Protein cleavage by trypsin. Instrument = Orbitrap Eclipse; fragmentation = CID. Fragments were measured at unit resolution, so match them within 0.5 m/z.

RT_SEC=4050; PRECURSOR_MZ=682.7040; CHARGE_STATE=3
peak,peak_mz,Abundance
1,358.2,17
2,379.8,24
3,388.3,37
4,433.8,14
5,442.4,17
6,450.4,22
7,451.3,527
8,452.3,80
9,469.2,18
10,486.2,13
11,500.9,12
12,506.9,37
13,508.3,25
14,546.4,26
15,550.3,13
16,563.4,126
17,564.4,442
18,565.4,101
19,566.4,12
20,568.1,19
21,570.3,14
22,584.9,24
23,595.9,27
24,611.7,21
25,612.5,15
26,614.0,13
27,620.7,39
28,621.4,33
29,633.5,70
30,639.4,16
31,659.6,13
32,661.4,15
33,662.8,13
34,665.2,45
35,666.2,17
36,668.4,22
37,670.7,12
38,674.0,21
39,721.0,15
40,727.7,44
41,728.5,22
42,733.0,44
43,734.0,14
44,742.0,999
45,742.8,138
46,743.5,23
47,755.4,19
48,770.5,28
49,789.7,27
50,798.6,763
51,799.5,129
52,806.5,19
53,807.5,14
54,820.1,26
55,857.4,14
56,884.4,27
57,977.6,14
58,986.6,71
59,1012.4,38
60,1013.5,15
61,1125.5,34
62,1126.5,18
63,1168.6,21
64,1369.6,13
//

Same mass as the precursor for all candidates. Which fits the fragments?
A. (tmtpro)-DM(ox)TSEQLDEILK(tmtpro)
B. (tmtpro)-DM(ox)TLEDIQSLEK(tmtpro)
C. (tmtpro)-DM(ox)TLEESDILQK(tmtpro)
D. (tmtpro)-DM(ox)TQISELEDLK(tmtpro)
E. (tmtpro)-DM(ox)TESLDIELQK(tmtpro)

(A)

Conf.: 99%
Identified fragments: 451.3 = y1 +K(tmtpro); 564.4 = y2 +L; 668.4 = b3 +(tmtpro)-DM(ox)T; 884.4 = b5 +SE; 1012.4 = b6 +Q; 506.9 = b6++; 1125.5 = b7 +L; 563.4 = b7++; 620.7 = b8++ +D; 1369.6 = b9 +E; 742.0 = b10++ +I; 798.6 = b11++ +L; 546.4 = y2-H2O; 452.3 = y1 M+1; 565.4 = y2 M+1; 1013.5 = b6 M+1; 1126.5 = b7 M+1